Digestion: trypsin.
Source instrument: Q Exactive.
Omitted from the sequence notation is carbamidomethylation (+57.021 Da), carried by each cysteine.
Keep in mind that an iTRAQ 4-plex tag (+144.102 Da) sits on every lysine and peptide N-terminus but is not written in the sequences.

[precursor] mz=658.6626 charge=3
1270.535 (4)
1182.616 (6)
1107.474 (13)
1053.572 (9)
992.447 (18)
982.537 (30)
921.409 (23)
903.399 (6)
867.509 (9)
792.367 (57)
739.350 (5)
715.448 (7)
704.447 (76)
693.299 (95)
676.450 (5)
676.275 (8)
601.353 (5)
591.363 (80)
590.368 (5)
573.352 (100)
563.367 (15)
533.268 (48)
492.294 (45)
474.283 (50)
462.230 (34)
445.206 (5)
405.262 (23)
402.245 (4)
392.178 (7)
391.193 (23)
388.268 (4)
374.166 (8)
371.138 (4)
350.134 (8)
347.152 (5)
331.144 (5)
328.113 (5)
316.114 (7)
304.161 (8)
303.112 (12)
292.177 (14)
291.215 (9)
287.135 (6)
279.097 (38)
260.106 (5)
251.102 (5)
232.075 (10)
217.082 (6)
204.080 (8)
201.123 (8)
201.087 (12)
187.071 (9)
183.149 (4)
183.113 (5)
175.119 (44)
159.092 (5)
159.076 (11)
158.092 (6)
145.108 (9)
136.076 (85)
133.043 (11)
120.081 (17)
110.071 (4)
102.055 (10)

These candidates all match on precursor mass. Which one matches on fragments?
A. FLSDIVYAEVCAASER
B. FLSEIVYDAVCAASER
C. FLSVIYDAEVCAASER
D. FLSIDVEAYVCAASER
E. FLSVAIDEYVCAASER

C (FLSVIYDAEVCAASER).

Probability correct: 0.99
Ion assignments:
102.055 → imm E
120.081 → imm F
133.043 → imm C(cam)
136.076 → imm Y
145.108 → tag ion
158.092 → y1-NH3
159.076 → int(AS)
175.119 → y1
183.113 → int(LS-H2O)
187.071 → int(DA)
201.087 → int(AE)
201.123 → int(LS)
204.080 → int(CA-CO)
217.082 → int(SE)
232.075 → int(CA)
251.102 → int(YD-CO)
260.106 → int(VC)
279.097 → int(YD)
287.135 → y2-NH3
292.177 → b1
303.112 → int(CAA)
304.161 → y2
316.114 → int(DAE)
331.144 → int(VCA)
347.152 → y6²⁺
350.134 → int(YDA)
374.166 → y3-NH3
391.193 → y3
405.262 → b2
445.206 → y4-NH3
462.230 → y4
474.283 → b3-H2O
492.294 → b3
533.268 → y5
563.367 → a4
573.352 → b4-H2O
591.363 → b4
676.275 → y6-NH3
676.450 → a5
693.299 → y6
704.447 → b5
792.367 → y7
867.509 → b6
903.399 → y8-H2O
921.409 → y8
982.537 → b7
992.447 → y9
1053.572 → b8
1107.474 → y10
1182.616 → b9
1270.535 → y11